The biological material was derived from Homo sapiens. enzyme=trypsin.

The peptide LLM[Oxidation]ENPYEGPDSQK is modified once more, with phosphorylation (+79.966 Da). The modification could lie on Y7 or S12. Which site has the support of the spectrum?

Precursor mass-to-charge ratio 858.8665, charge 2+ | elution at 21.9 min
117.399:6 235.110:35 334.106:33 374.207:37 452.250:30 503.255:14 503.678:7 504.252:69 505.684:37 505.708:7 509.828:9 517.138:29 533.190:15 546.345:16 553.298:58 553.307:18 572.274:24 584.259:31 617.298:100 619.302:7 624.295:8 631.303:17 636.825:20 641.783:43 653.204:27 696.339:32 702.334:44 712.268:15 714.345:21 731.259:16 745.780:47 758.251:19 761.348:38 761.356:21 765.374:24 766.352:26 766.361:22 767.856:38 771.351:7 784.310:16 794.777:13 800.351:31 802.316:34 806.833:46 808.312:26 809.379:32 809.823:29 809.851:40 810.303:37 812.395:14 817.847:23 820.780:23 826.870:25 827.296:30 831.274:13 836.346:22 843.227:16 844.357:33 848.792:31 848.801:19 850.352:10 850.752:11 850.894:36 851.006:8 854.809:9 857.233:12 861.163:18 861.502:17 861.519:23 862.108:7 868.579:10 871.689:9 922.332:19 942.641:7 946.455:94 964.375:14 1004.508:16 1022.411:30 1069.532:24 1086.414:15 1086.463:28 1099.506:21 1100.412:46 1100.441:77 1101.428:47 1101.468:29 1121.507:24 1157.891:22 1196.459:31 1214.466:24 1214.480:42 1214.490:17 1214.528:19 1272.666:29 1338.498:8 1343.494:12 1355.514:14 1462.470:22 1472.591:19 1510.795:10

Modification site Y7, peptide LLM[Oxidation]ENPY[Phospho]EGPDSQK. The observation of y6 at 631.303, b8 at 1086.414 and b11 at 1355.514 is consistent with Y7 and inconsistent with S12.

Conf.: 99%
Ion assignments: y6 at 631.303, y9 at 1100.441, y10 at 1214.466, y11 at 1343.494, y12^2 at 745.780, y13^2 at 802.316, b3 at 374.207, b4 at 503.255, b5 at 617.298, b6 at 714.345, b8 at 1086.414, b11 at 1355.514, y10-H2O at 1196.459, b5-CH4SO at 553.298, b6-H2O at 696.339, b8-CH4SO at 1022.411, b11-NH3 at 1338.498, precursor-NH3^2 at 850.352